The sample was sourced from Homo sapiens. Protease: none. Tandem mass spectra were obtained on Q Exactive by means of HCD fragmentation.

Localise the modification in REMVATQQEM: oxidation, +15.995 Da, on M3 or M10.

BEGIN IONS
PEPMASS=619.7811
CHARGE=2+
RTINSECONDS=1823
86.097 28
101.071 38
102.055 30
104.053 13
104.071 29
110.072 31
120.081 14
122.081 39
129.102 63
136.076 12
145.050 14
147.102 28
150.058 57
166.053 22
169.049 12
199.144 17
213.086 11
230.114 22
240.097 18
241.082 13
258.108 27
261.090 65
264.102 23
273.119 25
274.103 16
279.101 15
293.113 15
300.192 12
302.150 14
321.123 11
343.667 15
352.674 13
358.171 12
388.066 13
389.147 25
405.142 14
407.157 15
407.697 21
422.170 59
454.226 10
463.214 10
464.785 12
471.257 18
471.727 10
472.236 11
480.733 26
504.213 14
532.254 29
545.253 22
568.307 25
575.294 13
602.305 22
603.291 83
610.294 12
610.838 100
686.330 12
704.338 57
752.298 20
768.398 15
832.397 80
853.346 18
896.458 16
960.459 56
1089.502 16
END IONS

The position is M3, as in REM(+15.99)VATQQEM. M3 fits b5 at 603.291, b6 at 704.338 and b7 at 832.397; the alternative, M10, fails to.

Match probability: 0.99
Fragment annotation:
150.058  y1
279.101  y2
407.157  y3
532.254  b4
603.291  b5
302.150  b5++
704.338  b6
352.674  b6++
832.397  b7
960.459  b8
480.733  b8++
1089.502  b9
545.253  b9++
261.090  y2-H2O
389.147  y3-H2O
686.330  b6-H2O
343.667  b6-H2O++
768.398  b7-CH4SO
407.697  b7-H2O++
896.458  b8-CH4SO
471.727  b8-H2O++
575.294  a5
358.171  TQQ internal
101.071  imm. Q
102.055  imm. E
104.053  imm. M